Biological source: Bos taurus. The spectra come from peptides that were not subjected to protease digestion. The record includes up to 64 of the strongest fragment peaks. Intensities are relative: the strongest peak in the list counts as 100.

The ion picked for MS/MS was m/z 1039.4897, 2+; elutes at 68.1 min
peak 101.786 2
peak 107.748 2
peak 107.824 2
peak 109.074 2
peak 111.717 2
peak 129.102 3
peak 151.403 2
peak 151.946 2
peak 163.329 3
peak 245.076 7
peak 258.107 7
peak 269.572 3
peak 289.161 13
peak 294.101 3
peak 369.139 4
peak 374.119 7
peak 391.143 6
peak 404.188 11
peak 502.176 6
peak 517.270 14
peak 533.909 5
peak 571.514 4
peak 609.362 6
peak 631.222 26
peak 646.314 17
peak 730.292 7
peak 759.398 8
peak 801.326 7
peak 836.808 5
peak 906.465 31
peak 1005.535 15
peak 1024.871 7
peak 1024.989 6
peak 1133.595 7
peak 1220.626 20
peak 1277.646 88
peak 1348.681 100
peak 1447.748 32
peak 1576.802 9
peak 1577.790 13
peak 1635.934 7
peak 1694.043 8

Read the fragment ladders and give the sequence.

The uncharged mass of the precursor at m/z 1039.4897 (2+) is 2076.965 Da.

We read the y series from the C-terminus, starting from water plus a proton (19.018):
y2 289.161: +270.143 = perhaps N + R (order unknown)
y3 404.188: +115.027 = D
y4 517.270: +113.082 = L/I
y5 646.314: +129.044 = E
y6 759.398: +113.084 = L/I
y7 906.465: +147.067 = F
y8 1005.535: +99.070 = V
y9 1133.595: +128.060 = Q
y10 1220.626: +87.031 = S
y11 1277.646: +57.020 = G
y12 1348.681: +71.035 = A
y13 1447.748: +99.067 = V
y14 1576.802: +129.054 = E
Gap from the last y ion to MH+: 501.17 = a stretch of undetermined residues

b series, read from the N-terminus, starting from a proton (1.007):
b2 245.076: +244.069 = perhaps D + E, or M(+15.99) + P (order unknown)
b3 374.119: +129.043 = E
b4 502.176: +128.057 = Q
b5 631.222: +129.046 = E
b6 730.292: +99.070 = V
b7 801.326: +71.034 = A

Reading, N- to C-terminus: {244.069}EQEVAGSQVFLELD{270.143} (unresolved stretches are given as masses). Any L could be I.

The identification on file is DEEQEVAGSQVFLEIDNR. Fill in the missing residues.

DE weighs 244.070, for the gap of 244.069.
NR weighs 270.144, for the gap of 270.143.
Calculated mass 2076.960 Da; observed 2076.965 Da.

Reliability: firm
Peaks accounted for: y12 = 1348.681 | y11 = 1277.646 | y13 = 1447.748 | y7 = 906.465 | b5 = 631.222 | y10 = 1220.626 | y5 = 646.314 | y8 = 1005.535 | y4 = 517.270 | y2 = 289.161 | y3 = 404.188 | y14 = 1576.802 | y6 = 759.398 | b3 = 374.119 | y9 = 1133.595 | b6 = 730.292 | int. EQ = 258.107 | b2 = 245.076 | b7 = 801.326 | b4 = 502.176